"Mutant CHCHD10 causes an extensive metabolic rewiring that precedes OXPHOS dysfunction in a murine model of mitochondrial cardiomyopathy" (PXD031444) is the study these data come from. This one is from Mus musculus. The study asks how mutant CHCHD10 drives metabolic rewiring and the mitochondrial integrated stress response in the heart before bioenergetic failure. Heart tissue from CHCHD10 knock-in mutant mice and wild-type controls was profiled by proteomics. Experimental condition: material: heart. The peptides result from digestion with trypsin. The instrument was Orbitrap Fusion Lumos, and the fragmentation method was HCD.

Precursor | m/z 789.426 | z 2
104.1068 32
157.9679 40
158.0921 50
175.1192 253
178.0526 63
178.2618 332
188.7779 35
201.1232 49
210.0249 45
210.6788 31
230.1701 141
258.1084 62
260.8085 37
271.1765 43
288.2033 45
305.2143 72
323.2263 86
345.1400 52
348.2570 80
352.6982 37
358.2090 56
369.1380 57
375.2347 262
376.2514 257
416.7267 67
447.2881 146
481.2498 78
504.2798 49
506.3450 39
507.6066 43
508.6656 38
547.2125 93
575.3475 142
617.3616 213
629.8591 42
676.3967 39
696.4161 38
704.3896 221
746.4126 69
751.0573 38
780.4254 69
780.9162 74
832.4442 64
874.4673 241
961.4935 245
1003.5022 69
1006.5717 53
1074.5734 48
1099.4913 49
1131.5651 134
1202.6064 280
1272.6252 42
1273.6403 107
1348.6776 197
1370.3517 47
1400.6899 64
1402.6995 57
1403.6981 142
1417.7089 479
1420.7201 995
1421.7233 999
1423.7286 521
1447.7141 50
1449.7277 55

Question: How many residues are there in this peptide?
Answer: It has 11 residues.

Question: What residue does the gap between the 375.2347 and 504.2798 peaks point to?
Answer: The two peaks differ by 129.0451; this matches glutamate (E), residue mass 129.0426.

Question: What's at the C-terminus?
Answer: R, arginine.

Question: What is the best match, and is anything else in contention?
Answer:
#1 [TMTpro]-AAQEQELESLR 99%

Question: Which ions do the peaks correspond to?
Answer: 1202.6064 = y10+, 375.2347 = y3+, 376.2514 = b1+, 175.1192 = y1+, 961.4935 = b6+, 874.4673 = y7+, 704.3896 = b4+, 617.3616 = y5+, 447.2881 = b2+, 575.3475 = b3+, 1131.5651 = y9+, 348.2570 = a1+, 780.9162 = precursor-NH3++, 305.2143 = whole tag, 1003.5022 = y8+, 746.4126 = y6+, 780.4254 = precursor-H2O++, 832.4442 = b5+, 358.2090 = y3-NH3+, 158.0921 = y1-NH3+, 504.2798 = y4+, 1074.5734 = b7+, 288.2033 = y2+, 271.1765 = y2-NH3+, 676.3967 = a4+

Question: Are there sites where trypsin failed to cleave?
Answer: No site was missed.

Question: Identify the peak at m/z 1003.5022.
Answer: m/z: 1003.5022 | Ion: y8+ | Description: the last 8 residues (EQELESLR), charge 1+

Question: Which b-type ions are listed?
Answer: b1, b2, b3, b4, b5, b6 and b7.

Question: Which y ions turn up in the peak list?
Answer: y1, y2, y3, y4, y5, y6, y7, y8, y9 and y10.